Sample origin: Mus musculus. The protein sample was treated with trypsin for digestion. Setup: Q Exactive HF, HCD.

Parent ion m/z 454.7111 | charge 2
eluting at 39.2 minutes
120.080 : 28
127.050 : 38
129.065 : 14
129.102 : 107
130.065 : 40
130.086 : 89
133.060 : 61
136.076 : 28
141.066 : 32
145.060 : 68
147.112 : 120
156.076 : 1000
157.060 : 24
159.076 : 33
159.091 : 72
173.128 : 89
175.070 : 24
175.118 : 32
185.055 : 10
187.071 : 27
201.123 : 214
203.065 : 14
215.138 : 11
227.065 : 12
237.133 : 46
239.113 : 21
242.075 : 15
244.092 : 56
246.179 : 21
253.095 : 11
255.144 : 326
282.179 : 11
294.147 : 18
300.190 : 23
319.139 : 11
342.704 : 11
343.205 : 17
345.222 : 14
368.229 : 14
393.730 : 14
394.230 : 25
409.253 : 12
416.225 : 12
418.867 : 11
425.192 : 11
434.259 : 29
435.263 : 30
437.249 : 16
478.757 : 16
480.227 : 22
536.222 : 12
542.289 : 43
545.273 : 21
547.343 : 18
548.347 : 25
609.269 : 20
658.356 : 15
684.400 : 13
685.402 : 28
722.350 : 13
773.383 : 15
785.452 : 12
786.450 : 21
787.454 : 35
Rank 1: ADLEWM[Oxidation]K (90%)
Modifications: oxidation on M6; Precursor mass error: -3.6 ppm; Share of listed intensity explained: 18%; Bond coverage: 5 of 6; Source protein: Nebulin (Neb, A0A571BF58); Residues: 3624-3630; Taxon: Mus musculus; Measured neutral mass: 907.408 Da; Order not fixed by the main ion series: A1-D2
Ion assignments: [(147.112, "y1"), (129.102, "y1-18"), (130.086, "y1-17"), (159.091, "immonium W"), (159.076, "a2"), (187.071, "b2"), (480.227, "y3"), (545.273, "y4-64"), (609.269, "y4"), (294.147, "y2"), (773.383, "y6-64"), (658.356, "y5-64"), (722.350, "y5"), (416.225, "y3-64")]
Likely co-fragmented peptide: GSDQWTHISTVK [z=3] - b2 145.060, y2 246.179, y4 434.259, y5 547.343, y6 684.400, y7 785.452